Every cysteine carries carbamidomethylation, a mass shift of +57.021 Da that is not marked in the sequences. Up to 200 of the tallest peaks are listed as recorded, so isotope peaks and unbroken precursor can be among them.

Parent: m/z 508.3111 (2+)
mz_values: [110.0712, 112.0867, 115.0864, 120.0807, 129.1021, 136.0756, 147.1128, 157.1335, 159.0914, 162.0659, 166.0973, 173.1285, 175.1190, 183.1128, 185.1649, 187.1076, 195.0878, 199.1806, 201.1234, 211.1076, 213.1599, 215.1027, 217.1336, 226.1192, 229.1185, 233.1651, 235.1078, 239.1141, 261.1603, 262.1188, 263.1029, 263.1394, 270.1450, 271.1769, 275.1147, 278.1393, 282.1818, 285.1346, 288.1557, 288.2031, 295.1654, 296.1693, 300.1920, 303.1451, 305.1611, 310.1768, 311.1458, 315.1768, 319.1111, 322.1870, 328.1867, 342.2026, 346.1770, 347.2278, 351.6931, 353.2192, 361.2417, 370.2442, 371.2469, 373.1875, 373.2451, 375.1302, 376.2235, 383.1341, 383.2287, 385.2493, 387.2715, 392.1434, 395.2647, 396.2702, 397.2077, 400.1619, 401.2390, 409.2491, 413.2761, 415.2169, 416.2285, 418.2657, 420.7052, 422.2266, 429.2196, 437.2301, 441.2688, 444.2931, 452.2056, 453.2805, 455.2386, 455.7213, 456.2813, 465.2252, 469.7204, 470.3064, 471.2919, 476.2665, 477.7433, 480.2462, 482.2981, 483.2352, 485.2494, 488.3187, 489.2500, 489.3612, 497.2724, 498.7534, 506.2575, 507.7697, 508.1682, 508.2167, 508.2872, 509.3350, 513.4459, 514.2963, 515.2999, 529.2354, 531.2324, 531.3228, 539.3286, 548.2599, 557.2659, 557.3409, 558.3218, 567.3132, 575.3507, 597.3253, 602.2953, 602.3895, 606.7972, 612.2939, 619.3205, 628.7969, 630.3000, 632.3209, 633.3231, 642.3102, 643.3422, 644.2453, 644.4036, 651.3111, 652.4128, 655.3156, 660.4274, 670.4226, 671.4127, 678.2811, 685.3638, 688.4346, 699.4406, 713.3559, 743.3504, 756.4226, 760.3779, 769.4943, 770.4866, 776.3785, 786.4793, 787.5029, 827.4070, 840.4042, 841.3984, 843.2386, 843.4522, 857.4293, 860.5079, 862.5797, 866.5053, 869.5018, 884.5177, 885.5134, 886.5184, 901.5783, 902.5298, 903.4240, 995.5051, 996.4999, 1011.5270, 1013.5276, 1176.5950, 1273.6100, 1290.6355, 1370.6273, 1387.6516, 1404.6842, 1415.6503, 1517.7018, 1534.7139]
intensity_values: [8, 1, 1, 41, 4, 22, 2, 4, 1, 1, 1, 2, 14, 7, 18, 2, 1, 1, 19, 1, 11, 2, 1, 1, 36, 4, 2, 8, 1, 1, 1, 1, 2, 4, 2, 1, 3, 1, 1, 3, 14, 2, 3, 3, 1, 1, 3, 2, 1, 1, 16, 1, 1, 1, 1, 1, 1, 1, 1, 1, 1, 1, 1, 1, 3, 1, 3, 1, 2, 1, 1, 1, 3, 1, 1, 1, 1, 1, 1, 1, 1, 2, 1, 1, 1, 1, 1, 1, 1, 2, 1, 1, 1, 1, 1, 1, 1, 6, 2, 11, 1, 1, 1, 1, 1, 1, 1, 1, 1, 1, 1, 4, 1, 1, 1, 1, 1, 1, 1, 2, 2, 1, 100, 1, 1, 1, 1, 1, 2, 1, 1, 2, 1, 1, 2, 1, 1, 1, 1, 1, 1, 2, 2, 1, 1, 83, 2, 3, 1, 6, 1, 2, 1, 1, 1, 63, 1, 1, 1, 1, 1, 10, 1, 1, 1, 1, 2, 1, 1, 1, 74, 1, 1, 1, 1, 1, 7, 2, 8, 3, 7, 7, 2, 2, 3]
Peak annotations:
175.1190  y1 +R
288.2031  y2 +I
387.2715  y3 +V
488.3187  y4 +T
575.3507  y5 +S
688.4346  y6 +I
787.5029  y7 +V
902.5298  y8 +D
229.1185  b2 +ID
328.1867  b3 +V
441.2688  b4 +I
271.1769  y2-NH3
370.2442  y3-NH3
470.3064  y4-H2O
471.2919  y4-NH3
557.3409  y5-H2O
558.3218  y5-NH3
670.4226  y6-H2O
671.4127  y6-NH3
769.4943  y7-H2O
385.2493  y7-H2O^2+
884.5177  y8-H2O
211.1076  b2-H2O
310.1768  b3-H2O
201.1234  a2
300.1920  a3
413.2761  a4
185.1649  int. VI-CO
187.1076  int. DV-CO
213.1599  int. VI
215.1027  int. DV
270.1450  int. STV-H2O
288.1557  int. STV
401.2390  int. VIST
415.2169  int. DVIS
112.0867  imm(R-NH3)
371.2469  y3-NH3 M+1
885.5134  y8-H2O M+1
886.5184  y8-H2O M+2
Candidates:
1. IDVISTVIR 0.99
Mods: none; Elemental formula: C45H82N12O14; Theoretical neutral mass: 1014.6073 Da; Matched intensity: 63%; Bonds covered: 8 of 8; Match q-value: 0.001; Precursor neutral mass: 1014.608 Da; Order not fixed by the main ion series: none
Probable second peptide in the scan: HTPFFNNYRPQFYFR/4 at m/z 509.25, with b2 239.1141, y2 322.1870, b4 483.2352, y3 485.2494, b5 630.3000, y4 632.3209, y5 760.3779, y6 857.4293, y7 1013.5276, y8 1176.5950, y9 1290.6355, y10 1404.6842

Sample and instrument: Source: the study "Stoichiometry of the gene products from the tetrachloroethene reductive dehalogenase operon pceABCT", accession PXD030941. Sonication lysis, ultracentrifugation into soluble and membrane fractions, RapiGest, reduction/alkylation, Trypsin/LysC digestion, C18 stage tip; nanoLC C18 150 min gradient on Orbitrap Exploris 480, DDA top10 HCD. Protein cleavage by trypsin. Data acquired on Orbitrap Exploris 480.